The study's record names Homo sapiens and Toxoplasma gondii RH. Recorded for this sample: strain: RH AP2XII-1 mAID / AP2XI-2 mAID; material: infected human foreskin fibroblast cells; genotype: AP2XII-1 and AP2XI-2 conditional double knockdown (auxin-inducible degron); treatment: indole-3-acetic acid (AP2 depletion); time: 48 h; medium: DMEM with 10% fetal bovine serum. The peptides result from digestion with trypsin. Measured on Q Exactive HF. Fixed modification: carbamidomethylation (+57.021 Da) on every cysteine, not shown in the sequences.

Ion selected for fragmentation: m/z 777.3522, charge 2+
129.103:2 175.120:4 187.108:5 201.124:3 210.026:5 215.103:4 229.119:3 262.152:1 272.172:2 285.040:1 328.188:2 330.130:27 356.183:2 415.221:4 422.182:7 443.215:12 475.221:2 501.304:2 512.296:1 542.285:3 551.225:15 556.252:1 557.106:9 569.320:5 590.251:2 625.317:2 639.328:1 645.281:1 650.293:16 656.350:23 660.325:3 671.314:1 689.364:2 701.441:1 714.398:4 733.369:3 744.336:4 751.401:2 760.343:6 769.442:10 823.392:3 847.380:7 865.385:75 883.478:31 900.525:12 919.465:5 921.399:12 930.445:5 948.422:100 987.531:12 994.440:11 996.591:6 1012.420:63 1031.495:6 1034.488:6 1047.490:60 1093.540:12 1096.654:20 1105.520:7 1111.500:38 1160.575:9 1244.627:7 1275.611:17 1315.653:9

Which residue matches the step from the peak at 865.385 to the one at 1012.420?
A difference of 147.035 is observed; it matches methionine (M) with oxidation, residue mass 147.035.

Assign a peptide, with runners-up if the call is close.
DVDLVM[Oxidation]SQVECSR
Reliability: secure

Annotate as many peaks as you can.
y_1	175.120
a_2	187.108
b_2	215.103
y_2	262.152
internal VDL	328.188
b_3	330.130
a_4	415.221
y_3	422.182
b_4	443.215
internal DLVM[Oxidation]	475.221
b_5	542.285
y_4	551.225
y_9(2+)	556.252
b_6-CH4SO	625.317
y_5	650.293
b_6-H2O	671.314
y_6-H2O	760.343
y_7-H2O	847.380
y_7	865.385
y_8-CH4SO	948.422
y_8	1012.420
y_9-CH4SO	1047.490
y_10-CH4SO	1160.575
y_11-CH4SO	1275.611

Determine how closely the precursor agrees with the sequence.
Computed m/z 777.3503, giving +2.4 ppm error.

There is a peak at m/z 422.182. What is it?
The identity of the m/z 422.182 peak is y_3: the last 3 residues (CSR), charge 1+.

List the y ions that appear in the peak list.
y1, y2, y3, y4, y5, y7, y8 and y9.

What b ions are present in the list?
b2, b3, b4 and b5.